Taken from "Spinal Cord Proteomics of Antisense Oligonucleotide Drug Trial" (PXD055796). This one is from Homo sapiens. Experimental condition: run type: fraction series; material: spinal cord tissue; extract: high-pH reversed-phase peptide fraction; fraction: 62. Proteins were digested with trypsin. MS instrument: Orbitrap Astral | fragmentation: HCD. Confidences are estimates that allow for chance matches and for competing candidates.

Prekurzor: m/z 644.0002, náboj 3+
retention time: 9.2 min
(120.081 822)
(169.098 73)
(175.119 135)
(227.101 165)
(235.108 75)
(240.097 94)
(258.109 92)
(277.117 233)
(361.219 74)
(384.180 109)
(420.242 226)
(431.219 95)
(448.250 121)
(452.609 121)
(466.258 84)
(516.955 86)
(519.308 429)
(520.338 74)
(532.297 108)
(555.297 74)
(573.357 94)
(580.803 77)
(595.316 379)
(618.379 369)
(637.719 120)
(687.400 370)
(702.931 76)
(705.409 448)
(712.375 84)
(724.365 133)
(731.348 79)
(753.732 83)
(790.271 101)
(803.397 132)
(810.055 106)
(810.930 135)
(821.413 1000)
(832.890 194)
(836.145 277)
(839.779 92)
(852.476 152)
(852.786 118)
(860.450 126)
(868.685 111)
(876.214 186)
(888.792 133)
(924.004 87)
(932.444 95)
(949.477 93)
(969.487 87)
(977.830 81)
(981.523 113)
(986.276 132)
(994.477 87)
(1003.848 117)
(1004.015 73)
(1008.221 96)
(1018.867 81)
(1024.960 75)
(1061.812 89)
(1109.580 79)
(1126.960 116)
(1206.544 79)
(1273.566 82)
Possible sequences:
1. [TMTpro]-DVVSFEQPEFSVSR: 0.99
Formula: C80[13C]7H133N19[15N]2O28 | Theoretical neutral mass: 1928.9804 Da | Matched intensity: 58% | Backbone bonds with an ion: 12 of 13 | Protein: Integrin beta-4 (ITGB4, P16144) | Position in protein: 990-1003 | Organism: Homo sapiens | Measured neutral mass: 1928.979 Da
Peak identities:
(120.081 822) (immonium F)
(169.098 73) (n/a)
(175.119 135) (y1)
(227.101 165) (PE internal)
(235.108 75) (SF internal)
(240.097 94) (EQ-H2O internal)
(258.109 92) (EQ internal)
(277.117 233) (FE internal)
(361.219 74) (y3)
(384.180 109) (n/a)
(420.242 226) (b1)
(431.219 95) (y4-NH3)
(448.250 121) (y4)
(452.609 121) (n/a)
(466.258 84) (n/a)
(516.955 86) (n/a)
(519.308 429) (b2)
(520.338 74) (n/a)
(532.297 108) (n/a)
(555.297 74) (n/a)
(573.357 94) (n/a)
(580.803 77) (n/a)
(595.316 379) (y5)
(618.379 369) (b3)
(637.719 120) (n/a)
(687.400 370) (b4-H2O)
(702.931 76) (n/a)
(705.409 448) (b4)
(712.375 84) (n/a)
(724.365 133) (y6)
(731.348 79) (n/a)
(753.732 83) (n/a)
(790.271 101) (n/a)
(803.397 132) (y7-H2O)
(810.055 106) (n/a)
(810.930 135) (n/a)
(821.413 1000) (y7)
(832.890 194) (n/a)
(836.145 277) (n/a)
(839.779 92) (n/a)
(852.476 152) (b5)
(852.786 118) (n/a)
(860.450 126) (n/a)
(868.685 111) (n/a)
(876.214 186) (n/a)
(888.792 133) (n/a)
(924.004 87) (n/a)
(932.444 95) (y8-NH3)
(949.477 93) (y8)
(969.487 87) (n/a)
(977.830 81) (n/a)
(981.523 113) (b6)
(986.276 132) (n/a)
(994.477 87) (n/a)
(1003.848 117) (n/a)
(1004.015 73) (n/a)
(1008.221 96) (n/a)
(1018.867 81) (n/a)
(1024.960 75) (n/a)
(1061.812 89) (n/a)
(1109.580 79) (b7)
(1126.960 116) (n/a)
(1206.544 79) (n/a)
(1273.566 82) (n/a)